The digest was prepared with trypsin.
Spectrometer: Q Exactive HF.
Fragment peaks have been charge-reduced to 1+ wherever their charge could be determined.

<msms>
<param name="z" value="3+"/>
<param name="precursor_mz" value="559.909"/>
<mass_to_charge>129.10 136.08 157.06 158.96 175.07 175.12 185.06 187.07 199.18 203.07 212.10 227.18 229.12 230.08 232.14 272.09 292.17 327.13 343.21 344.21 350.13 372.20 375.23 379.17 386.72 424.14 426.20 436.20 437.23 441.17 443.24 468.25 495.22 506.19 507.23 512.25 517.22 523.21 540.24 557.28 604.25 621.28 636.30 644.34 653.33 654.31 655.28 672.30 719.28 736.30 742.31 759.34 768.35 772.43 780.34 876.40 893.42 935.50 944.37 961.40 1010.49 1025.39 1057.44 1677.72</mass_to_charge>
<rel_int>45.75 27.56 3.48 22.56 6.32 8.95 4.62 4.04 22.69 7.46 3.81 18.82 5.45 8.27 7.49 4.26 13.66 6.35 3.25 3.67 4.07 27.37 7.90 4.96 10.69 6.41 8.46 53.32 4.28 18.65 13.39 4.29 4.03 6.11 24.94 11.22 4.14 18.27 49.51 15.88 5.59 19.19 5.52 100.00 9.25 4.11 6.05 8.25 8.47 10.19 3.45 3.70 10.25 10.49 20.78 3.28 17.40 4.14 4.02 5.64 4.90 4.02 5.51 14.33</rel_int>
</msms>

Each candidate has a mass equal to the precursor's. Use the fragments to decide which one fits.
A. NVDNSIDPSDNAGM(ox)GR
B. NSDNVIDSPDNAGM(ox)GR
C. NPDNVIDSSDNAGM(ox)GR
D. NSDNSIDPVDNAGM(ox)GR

C
Per candidate, the matched b and y ions number 8 for A, 8 for B, 15 for C and 8 for D.

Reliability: 99%
Labelled peaks:
mz,ion
175.12,y1
212.10,b2
232.14,y2
327.13,b3
372.20,y4-CH4SO
379.17,y3
424.14,b4-NH3
426.20,int. PDNV
436.20,y4
441.17,b4
443.24,y5-CH4SO
507.23,y5
512.25,a5
523.21,b5-NH3
540.24,b5
557.28,y6-CH4SO
604.25,y6-NH3
621.28,y6
636.30,b6-NH3
653.33,b6
654.31,int. PDNVID
672.30,y7-CH4SO
719.28,y7-NH3
736.30,y7
759.34,y8-CH4SO
768.35,b7
961.40,y10-CH4SO
1025.39,y10
1057.44,b10
1677.72,prec